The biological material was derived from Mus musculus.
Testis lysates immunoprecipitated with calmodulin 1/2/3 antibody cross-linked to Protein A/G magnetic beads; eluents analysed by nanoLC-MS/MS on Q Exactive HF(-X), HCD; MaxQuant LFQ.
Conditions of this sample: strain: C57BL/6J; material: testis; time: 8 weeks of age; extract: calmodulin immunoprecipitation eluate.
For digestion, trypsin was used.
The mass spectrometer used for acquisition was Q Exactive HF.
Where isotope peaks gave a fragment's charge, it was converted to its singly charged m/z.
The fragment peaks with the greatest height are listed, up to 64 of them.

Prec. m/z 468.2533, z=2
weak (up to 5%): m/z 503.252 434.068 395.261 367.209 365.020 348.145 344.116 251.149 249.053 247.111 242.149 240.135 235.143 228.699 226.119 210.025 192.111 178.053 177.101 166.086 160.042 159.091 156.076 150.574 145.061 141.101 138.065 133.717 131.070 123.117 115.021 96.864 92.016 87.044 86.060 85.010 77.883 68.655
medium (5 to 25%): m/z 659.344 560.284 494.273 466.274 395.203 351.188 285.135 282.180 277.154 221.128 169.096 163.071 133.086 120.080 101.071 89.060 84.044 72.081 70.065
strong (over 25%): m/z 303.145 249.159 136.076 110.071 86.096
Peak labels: 166.09 y1, 303.15 y2, 503.25 y4, 560.28 y5, 659.34 y6, 277.15 b2, 285.14 y2-H2O, 249.16 a2, 145.06 GS internal, 251.15 LH internal, 395.20 GSLH internal, 72.08 immonium V, 86.10 immonium L/I, 110.07 immonium H, 120.08 immonium F, 136.08 immonium Y
Best match: LYVGSLHF
Chance of being right: 0.95
Modified residues: none
Mass error: +0.8 ppm
Matched intensity: 67%
Cleavages seen: 5 of 7
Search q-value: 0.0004
From protein: RNA-binding protein 39 (Rbm39, Q8VH51)
Location: 252-259
Peptide ends: one end was not made by the enzyme
Residues whose order the peaks leave open: L1-Y2, S5-L6